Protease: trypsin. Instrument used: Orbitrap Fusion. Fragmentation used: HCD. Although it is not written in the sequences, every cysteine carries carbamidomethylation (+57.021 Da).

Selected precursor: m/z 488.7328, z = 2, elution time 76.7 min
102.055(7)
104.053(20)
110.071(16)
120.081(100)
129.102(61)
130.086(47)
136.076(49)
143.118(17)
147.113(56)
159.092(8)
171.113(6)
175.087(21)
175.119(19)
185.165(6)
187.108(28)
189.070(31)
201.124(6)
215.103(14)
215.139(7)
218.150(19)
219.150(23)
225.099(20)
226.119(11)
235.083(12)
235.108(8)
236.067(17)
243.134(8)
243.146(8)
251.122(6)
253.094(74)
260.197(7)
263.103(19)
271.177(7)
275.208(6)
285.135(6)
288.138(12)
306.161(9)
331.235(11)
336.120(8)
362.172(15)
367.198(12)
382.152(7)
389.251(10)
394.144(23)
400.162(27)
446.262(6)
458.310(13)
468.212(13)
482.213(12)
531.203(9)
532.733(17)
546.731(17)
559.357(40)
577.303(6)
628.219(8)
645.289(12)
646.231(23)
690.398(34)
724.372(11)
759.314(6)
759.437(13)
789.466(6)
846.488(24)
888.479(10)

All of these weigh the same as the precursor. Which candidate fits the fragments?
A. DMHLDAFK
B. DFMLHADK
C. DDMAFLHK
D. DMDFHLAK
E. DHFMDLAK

Candidate E. Totals of matched b and y ions: 1 for A, 3 for B, 1 for C, 5 for D and 11 for E.

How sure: secure, 99%
Fragment ions: Imm-M (104.053), Imm-H (110.071), Imm-F (120.081), y1-H2O+ (129.102), y1-NH3+ (130.086), y1+ (147.113), y2-NH3+ (201.124), y2+ (218.150), a2+ (225.099), b2-H2O+ (235.083), b2+ (253.094), internal HF (285.135), y3+ (331.235), b3-H2O+ (382.152), internal FMD (394.144), b3+ (400.162), y4+ (446.262), b4+ (531.203), y5+ (577.303), b5-H2O+ (628.219), b5+ (646.231), y6+ (724.372), b6+ (759.314)